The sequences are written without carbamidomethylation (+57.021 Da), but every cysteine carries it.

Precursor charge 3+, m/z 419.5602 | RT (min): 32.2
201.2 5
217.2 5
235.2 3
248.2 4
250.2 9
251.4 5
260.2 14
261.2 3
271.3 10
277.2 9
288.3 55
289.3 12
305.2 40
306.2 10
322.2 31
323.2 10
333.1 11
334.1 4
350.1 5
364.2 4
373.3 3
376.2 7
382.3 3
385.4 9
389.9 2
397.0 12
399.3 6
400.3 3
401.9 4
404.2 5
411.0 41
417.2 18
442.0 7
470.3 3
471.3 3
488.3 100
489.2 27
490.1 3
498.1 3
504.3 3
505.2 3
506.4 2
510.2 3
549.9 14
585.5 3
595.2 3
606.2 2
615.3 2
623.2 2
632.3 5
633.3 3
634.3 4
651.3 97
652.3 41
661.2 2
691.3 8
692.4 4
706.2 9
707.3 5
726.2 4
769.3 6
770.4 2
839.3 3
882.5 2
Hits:
#1 SASELHQMLLK (prob. 0.99)
Elemental formula: C54H93N15O17S; Monoisotopic mass: 1255.6595 Da; Bonds covered: 8 of 10; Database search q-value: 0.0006
Assigned peaks:
b5	488.3
b5 isotope	489.2
y2	260.2
y9^2+	549.9
y6^2+	385.4
y6	769.3
y5	632.3
y10^2+	585.5
y3	373.3
y4	504.3
y5 isotope	633.3
y7	882.5
y6 isotope	770.4

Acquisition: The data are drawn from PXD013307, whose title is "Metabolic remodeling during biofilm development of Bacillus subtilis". Sample: Bacillus subtilis subsp. subtilis NCIB 3610 = ATCC 6051 = DSM 10. Experimental condition: strain: NCIB 3610; material: pellicle biofilm cells; time: 32 h. Cleavage enzyme: trypsin. Fragmentation mode: HCD. Fragment masses are of low resolution, good to about 0.5 m/z.